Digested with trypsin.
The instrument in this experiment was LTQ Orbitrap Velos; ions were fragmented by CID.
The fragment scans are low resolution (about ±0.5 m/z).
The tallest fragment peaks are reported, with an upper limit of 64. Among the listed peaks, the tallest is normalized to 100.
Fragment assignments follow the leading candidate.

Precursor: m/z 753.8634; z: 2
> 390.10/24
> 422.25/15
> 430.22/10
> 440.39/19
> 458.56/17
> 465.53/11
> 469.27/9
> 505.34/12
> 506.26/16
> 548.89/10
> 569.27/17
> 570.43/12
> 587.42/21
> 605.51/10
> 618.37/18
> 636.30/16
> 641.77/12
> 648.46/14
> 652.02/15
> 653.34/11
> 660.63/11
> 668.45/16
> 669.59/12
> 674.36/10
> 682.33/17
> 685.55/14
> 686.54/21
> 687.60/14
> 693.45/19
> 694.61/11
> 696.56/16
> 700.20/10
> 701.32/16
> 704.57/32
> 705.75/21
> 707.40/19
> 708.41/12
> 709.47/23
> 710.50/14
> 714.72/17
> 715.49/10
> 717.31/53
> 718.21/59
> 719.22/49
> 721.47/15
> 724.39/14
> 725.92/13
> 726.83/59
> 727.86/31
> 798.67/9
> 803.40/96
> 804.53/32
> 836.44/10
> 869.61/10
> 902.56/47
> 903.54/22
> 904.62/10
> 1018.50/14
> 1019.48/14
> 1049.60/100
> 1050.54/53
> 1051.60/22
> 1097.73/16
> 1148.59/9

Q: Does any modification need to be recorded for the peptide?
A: Yes, this peptide carries phosphorylation on Y12.

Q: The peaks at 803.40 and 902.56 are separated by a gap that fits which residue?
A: The interval measures 99.16 and matches valine (V), residue mass 99.07.

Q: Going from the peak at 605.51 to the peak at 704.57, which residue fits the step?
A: Difference 99.06, in line with valine (V) (residue mass 99.07).

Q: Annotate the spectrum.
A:
505.34 → y3
618.37 → y4
803.40 → y6
902.56 → y7
1049.60 → y8
1148.59 → y9
605.51 → b6
704.57 → b7
440.39 → b5-H2O
587.42 → b6-H2O
686.54 → b7-H2O
804.53 → y6 isotope
903.54 → y7 isotope
1050.54 → y8 isotope

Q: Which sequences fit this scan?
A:
1) LGSTVFVANLDY(+79.97)K 99%

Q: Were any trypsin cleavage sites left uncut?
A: No, none.

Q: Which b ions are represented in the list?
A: b6 and b7.